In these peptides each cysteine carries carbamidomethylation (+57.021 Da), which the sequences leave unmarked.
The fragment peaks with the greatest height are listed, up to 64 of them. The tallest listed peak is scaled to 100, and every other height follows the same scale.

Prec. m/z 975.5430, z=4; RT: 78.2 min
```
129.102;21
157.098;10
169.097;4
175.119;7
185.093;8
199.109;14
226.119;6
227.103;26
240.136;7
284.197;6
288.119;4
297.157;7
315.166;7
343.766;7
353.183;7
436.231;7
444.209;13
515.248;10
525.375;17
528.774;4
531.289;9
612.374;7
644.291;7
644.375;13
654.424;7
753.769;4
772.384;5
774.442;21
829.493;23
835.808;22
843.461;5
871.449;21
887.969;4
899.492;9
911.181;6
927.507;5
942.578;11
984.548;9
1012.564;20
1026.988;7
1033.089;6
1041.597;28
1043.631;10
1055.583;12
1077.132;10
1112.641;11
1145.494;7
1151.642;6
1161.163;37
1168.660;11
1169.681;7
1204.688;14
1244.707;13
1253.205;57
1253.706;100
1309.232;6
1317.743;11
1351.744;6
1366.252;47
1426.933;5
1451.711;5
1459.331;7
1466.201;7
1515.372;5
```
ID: [+43.0058]-LSAEAEKVLALPEPSPAAPTLRSELELTLGKLEQVR (prob. 0.99)
Modified residues: carbamylation on the N-terminus | Precursor mass error: +0.3 ppm | Bonds covered: 23 of 35 | From protein: Plectin (PLEC, Q15149) | Protein positions: 1180-1215 | Protein's organism: Homo sapiens | Neutral mass: 3898.143 Da | Order not shown by the fragments: S2-A3, P19-L27, G30-K31, E33-V35
Interpreted peaks:
| m/z | ion |
|---|---|
| 129.102 | a1 |
| 157.098 | b1 |
| 169.097 | int. PA |
| 175.119 | y1 |
| 185.093 | int. PS |
| 199.109 | int. PT |
| 226.119 | b2-H2O |
| 227.103 | int. PE |
| 240.136 | int. PAA |
| 284.197 | int. VLA |
| 288.119 | int. SAE |
| 297.157 | b3-H2O |
| 315.166 | b3 |
| 353.183 | int. PSPA |
| 436.231 | b8 2+ |
| 444.209 | b4 |
| 515.248 | b5 |
| 531.289 | y4 |
| 644.291 | b6 |
| 644.375 | y5 |
| 772.384 | b7 |
| 774.442 | y21 3+ |
| 829.493 | y7 |
| 835.808 | y23 3+ |
| 843.461 | a8 |
| 871.449 | b8 |
| 911.181 | y25 3+ |
| 942.578 | y8 |
| 984.548 | b9 |
| 1033.089 | y18-NH3 2+ |
| 1041.597 | y18 2+ |
| 1043.631 | y9 |
| 1055.583 | b10 |
| 1077.132 | y19 2+ |
| 1112.641 | y20 2+ |
| 1151.642 | b11-NH3 |
| 1161.163 | y21 2+ |
| 1168.660 | b11 |
| 1204.688 | y22 2+ |
| 1244.707 | y23-NH3 2+ |
| 1253.205 | y23 2+ |
| 1253.706 | y23 2+ isotope |
| 1309.232 | y24-NH3 2+ |
| 1317.743 | y24 2+ |
| 1366.252 | y25 2+ |

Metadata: This one is from Homo sapiens. The sample: clinical group: histologically normal; time: fetal; material: ovary; extract: basic reversed-phase peptide fractionation; method: basic reversed-phase fractionation, LTQ Orbitrap Elite; fraction: 13. Peptides were produced with trypsin as the protease. Note that fragmentation was by HCD.